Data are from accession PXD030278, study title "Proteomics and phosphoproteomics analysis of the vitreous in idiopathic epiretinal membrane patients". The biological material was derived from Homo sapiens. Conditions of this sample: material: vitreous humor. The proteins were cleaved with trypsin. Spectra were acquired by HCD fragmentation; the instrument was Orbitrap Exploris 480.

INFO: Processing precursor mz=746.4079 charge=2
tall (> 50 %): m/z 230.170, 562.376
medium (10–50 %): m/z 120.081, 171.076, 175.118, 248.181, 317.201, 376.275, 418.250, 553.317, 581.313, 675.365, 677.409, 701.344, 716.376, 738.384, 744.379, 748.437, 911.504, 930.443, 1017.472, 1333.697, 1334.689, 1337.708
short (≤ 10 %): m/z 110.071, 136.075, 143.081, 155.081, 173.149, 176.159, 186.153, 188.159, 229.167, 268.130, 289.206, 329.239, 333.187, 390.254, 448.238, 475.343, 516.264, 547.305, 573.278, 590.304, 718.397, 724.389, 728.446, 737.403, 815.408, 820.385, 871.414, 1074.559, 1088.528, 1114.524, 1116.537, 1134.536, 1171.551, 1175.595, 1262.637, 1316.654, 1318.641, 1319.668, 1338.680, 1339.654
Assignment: [TMT6plex]-STYYADSVK[TMT6plex]
How sure: 0.99
Other candidates: none
Modifications: a TMT 6/10/11-plex tag on the N-terminus and a TMT 6/10/11-plex tag on K9
Elemental formula: C62[13C]8H108N12[15N]2O21
Intensity explained: 57%
Cleavages seen: 8 of 8
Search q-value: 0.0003
Fragment annotation:
  376.275 y_1 +K[TMT6plex]
  475.343 y_2 +V
  562.376 y_3 +S
  677.409 y_4 +D
  748.437 y_5 +A
  911.504 y_6 +Y
  1074.559 y_7 +Y
  317.201 b_1 +[TMT6plex]-S
  418.250 b_2 +T
  581.313 b_3 +Y
  744.379 b_4 +Y
  815.408 b_5 +A
  930.443 b_6 +D
  1017.472 b_7 +S
  1116.537 b_8 +V
  289.206 a_1
  390.254 a_2
  553.317 a_3
  737.403 p-H2O++
  136.075 imm. Y
  230.170 whole tag